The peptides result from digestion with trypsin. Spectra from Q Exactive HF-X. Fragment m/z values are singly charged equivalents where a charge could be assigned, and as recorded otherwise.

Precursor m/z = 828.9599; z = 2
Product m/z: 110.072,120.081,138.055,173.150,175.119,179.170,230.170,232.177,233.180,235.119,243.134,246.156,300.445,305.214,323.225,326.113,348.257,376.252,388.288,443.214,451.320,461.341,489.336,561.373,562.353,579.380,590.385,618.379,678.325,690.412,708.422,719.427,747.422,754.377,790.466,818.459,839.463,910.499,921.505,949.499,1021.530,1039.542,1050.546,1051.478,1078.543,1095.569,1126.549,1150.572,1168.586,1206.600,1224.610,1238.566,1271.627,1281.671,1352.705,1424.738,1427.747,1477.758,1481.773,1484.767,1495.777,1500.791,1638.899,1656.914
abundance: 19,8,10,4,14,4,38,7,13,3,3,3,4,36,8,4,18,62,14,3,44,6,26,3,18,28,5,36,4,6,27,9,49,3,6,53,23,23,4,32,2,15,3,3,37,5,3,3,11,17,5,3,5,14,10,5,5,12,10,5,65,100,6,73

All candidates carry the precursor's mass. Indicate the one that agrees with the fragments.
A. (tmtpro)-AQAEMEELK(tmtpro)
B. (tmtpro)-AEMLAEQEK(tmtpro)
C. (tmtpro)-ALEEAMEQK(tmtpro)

C, sequence (tmtpro)-ALEEAMEQK(tmtpro).

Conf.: 99%
Labelled peaks: {"prec": 1656.914, "b1": 376.252, "b5": 818.459, "b4": 747.422, "y1": 451.320, "b7": 1078.543, "cleaved tag": 305.214, "b3": 618.379, "b6": 949.499, "y2": 579.380, "y3": 708.422, "b2": 489.336, "y5": 910.499, "y4": 839.463, "a1": 348.257, "y2-NH3": 562.353, "b8": 1206.600, "y6": 1039.542, "y8": 1281.671, "y7": 1168.586, "a4": 719.427, "a2": 461.341, "a5": 790.466, "y3-H2O": 690.412, "a3": 590.385, "a6": 921.505, "y7-H2O": 1150.572, "y2-H2O": 561.373, "a7": 1050.546, "LEEA internal": 443.214, "LE internal": 243.134, "y6-H2O": 1021.530}